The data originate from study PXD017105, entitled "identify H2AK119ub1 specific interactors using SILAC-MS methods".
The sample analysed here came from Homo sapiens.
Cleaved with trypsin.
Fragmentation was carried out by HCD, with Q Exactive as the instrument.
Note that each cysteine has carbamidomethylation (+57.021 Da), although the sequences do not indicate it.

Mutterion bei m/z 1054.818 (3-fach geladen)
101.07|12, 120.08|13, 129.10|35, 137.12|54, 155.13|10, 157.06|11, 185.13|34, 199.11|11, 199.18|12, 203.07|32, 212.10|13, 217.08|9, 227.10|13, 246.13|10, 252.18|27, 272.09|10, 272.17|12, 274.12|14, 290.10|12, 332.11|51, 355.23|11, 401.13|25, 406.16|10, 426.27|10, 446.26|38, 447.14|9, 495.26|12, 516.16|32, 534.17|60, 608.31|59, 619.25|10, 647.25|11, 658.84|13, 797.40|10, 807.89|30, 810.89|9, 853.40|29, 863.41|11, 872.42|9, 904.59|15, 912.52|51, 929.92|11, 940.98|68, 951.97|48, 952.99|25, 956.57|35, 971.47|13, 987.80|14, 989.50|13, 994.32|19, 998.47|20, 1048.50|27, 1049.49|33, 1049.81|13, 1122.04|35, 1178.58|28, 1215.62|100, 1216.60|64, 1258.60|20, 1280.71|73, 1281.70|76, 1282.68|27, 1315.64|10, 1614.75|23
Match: SDSEDICLFTK[Label:13C(6)15N(2)]DEPNSTPEK[Label:13C(6)15N(2)]TEQFYR[Label:13C(6)15N(4)] - 99%
Elemental formula: C116[13C]18H202N26[15N]8O51S
Intensity explained: 42%
Backbone bonds with an ion: 16 of 25
Explained peaks: imm(Q) = 101.07, imm(F) = 120.08, y1 = 185.13, b2 = 203.07, b3-H2O = 272.09, b3 = 290.10, DSE internal = 332.11, b4-H2O = 401.13, y3 = 495.26, b5-H2O = 516.16, b5 = 534.17, y9(2+) = 608.31, a6 = 619.25, b6 = 647.25, y10(2+) = 658.84, y13(2+) = 807.89, y6 = 853.40, y14-H2O(2+) = 863.41, y14(2+) = 872.42, y15(2+) = 929.92, y7 = 989.50, y17(2+) = 1048.50, y18(2+) = 1122.04, y19(2+) = 1178.58, y9 = 1215.62, y20(2+) = 1258.60